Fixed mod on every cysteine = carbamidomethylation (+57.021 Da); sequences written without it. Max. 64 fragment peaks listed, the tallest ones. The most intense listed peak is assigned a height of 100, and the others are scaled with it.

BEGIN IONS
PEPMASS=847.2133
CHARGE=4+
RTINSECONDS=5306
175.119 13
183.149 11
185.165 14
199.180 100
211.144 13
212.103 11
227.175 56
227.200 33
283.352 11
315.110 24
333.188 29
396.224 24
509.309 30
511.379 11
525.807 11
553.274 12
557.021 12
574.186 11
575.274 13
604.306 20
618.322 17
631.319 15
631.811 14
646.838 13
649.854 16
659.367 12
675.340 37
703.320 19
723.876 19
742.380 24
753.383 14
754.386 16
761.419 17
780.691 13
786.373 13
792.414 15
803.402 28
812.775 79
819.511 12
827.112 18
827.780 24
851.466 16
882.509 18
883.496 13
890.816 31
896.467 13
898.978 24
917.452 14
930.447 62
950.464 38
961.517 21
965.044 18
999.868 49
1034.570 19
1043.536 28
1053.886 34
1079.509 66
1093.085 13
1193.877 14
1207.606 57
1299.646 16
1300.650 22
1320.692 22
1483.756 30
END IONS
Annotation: 175.119: y1+, 333.188: y3+, 675.340: y7+, 803.402: y8+, 950.464: y9+, 1079.509: y10+, 1207.606: y11+, 604.306: y11++, 1320.692: y12+, 1483.756: y13+, 742.380: y13++, 898.978: y16++, 961.517: y26+++, 1053.886: y28+++, 227.175: b2+, 618.322: b5+, 646.838: b11++, 786.373: y8-NH3+, 199.180: a2+
ID: LLYNNVSNFARLAITLVYLKEFQGAVDSAR
Confidence in the match: 0.90
Could also be: none close
PTMs: none; Molecular formula: C155H245N41O44; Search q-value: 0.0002; Protein match: Clathrin heavy chain (Chc, P29742); Residues: 1217-1246; Species: Drosophila melanogaster; Order not fixed by the main ion series: Y3-N4, V6-R11, L12-I14, T15-V17, G24-D27, S28-A29

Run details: organism=Drosophila melanogaster. Conditions of this sample: material: ovary; extract: streptavidin-enriched biotinylated peptides. The digest was prepared with trypsin. The spectra come from Orbitrap Eclipse, and fragmentation was by HCD.